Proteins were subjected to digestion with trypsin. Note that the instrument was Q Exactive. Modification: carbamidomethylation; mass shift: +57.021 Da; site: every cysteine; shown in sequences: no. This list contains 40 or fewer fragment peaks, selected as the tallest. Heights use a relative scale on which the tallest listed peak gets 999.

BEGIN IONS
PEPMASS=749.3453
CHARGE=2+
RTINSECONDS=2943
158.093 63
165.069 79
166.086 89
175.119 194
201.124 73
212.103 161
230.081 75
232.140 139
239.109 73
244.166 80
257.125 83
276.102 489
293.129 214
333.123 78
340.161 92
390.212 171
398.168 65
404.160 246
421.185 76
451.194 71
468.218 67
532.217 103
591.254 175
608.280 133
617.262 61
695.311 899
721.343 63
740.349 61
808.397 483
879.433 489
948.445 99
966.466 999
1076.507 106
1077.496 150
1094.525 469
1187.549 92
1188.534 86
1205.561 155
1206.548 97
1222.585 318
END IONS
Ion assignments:
y9 966.466
y6 695.311
y8 879.433
b3 276.102
y7 808.397
y10 1094.525
y11 1222.585
b4 404.160
y1 175.119
y5-NH3 591.254
y4 390.212
b3-CH4SO 212.103
y11-NH3 1205.561
y10-NH3 1077.496
y2 232.140
y5 608.280
y10-H2O 1076.507
b5 532.217
b4-CH4SO 340.161
QQ internal 257.125
GM(+15.99)Q internal 333.123
IS internal 201.124
b5-CH4SO 468.218
y1-NH3 158.093
Best hit: AGM(+15.99)QQSAISW(+31.99)GTGR (90%)
Mods: oxidation on M3 and dioxidation on W10 | Calculated mass: 1496.6678 Da | Share of listed intensity explained: 82% | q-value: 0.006 | Residues whose order the peaks leave open: A1-M3, G11-T12